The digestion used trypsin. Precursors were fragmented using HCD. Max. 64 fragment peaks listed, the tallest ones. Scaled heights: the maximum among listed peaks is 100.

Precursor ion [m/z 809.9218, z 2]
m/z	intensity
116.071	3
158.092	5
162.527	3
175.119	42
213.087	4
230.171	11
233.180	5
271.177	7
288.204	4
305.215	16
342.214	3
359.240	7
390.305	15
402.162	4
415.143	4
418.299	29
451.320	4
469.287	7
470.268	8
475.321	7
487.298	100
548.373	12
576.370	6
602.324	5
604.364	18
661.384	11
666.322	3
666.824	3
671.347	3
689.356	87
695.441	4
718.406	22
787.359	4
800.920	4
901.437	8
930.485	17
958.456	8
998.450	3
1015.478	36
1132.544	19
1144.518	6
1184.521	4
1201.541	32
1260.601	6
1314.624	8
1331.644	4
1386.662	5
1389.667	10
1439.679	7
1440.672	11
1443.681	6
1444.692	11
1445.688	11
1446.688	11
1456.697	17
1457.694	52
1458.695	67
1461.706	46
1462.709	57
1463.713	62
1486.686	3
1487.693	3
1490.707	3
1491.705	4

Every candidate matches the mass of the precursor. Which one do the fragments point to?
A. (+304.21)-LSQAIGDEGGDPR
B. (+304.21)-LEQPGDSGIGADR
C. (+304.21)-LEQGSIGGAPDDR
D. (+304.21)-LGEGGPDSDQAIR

Best fit: D
Matches (b and y ions) = 3 for A, 3 for B, 3 for C and 20 for D.

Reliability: 99%
Assignments:
* 487.298 = y4
* 689.356 = y6
* 175.119 = y1
* 1015.478 = y10
* 1201.541 = y12
* 418.299 = b1
* 718.406 = b5
* 1132.544 = b9
* 604.364 = b3
* 930.485 = b7
* 305.215 = whole tag
* 390.305 = a1
* 661.384 = b4
* 958.456 = y9
* 470.268 = y4-NH3
* 1314.624 = b11-NH3
* 901.437 = y8
* 475.321 = b2
* 359.240 = y3
* 469.287 = y4-H2O
* 271.177 = y2-NH3
* 1144.518 = y11
* 576.370 = a3
* 1260.601 = b10
* 602.324 = y5
* 158.092 = y1-NH3
* 1331.644 = b11
* 288.204 = y2
* 787.359 = y7-NH3
* 800.920 = precursor-H2O++
* 1184.521 = y12-NH3
* 213.087 = internal PD
* 402.162 = internal SDQA
* 415.143 = internal PDSD
* 671.347 = y6-H2O
* 998.450 = y10-NH3
* 342.214 = y3-NH3